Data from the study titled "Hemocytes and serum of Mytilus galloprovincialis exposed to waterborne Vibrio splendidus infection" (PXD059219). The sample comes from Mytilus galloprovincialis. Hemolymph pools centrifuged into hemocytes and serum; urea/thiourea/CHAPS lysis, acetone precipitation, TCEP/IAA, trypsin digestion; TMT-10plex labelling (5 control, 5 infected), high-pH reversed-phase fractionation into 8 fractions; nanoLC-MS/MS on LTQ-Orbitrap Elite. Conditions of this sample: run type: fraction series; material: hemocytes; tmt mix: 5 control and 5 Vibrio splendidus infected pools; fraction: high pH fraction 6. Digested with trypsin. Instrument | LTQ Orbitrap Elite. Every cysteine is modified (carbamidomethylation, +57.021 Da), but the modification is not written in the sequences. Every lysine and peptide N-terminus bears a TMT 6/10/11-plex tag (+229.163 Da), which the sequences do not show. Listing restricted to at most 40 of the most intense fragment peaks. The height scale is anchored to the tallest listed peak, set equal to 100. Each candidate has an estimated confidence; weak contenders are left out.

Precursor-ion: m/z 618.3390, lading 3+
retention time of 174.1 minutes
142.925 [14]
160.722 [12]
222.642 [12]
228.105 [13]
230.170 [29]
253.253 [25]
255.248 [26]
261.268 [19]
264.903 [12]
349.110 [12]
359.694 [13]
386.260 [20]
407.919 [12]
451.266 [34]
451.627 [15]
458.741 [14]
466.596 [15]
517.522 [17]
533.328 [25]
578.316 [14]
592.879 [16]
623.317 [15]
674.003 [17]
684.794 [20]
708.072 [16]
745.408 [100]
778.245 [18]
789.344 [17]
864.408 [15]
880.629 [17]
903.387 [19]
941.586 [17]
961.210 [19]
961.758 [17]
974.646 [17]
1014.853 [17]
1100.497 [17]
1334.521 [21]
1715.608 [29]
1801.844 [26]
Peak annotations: 451.266 = y3+ | 623.317 = y5+ | 386.260 = b2+ | 533.328 = b3+ | 745.408 = b5+ | 230.170 = cleaved tag
Top candidate: GVFPDLLATSGDYLR (confidence 0.90)
Formula: C82[13C]4H134N19[15N]O25
Calculated monoisotopic mass: 1851.9934 Da
Precursor mass error: +1.0 ppm
Intensity explained: 28%
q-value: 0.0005
Observed mass: 1851.995 Da
Residues whose order the peaks leave open: G1-V2, P4-D5, L6-S10, G11-D12, Y13-R15